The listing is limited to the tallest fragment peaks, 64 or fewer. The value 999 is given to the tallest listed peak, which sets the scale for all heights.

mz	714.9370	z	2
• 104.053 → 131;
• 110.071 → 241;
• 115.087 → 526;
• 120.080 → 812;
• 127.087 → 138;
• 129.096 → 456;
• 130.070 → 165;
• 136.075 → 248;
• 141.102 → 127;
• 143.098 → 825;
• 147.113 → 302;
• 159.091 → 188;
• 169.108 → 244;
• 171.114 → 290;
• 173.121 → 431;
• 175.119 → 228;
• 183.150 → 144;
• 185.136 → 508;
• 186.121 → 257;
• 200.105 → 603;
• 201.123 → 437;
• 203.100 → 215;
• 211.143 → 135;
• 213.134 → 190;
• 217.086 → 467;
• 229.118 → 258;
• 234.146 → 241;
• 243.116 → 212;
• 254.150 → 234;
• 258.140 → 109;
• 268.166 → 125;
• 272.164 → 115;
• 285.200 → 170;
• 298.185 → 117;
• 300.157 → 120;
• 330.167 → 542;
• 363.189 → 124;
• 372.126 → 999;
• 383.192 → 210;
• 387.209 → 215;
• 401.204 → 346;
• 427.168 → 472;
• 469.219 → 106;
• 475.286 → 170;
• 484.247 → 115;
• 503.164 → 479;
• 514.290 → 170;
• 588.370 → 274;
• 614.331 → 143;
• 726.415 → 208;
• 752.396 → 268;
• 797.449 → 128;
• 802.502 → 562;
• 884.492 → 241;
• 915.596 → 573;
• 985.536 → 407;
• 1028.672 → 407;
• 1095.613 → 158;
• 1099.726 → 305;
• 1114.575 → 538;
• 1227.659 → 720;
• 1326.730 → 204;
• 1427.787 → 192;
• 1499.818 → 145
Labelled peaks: 147.11 y1 +K; 475.29 y4 +NTI; 588.37 y5 +I; 802.50 y7 +TI; 915.60 y8 +L; 1028.67 y9 +L; 1099.73 y10 +A; 217.09 b2 +TD; 330.17 b3 +I; 401.20 b4 +A; 514.29 b5 +L; 383.19 b4-H2O; 300.16 int. DIA
First choice: TDIALLTIINTIK - 50% or TDIALLTILNTIK - 50%
Leucine and isoleucine cannot be told apart here.

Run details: Proteins were cut into peptides with trypsin.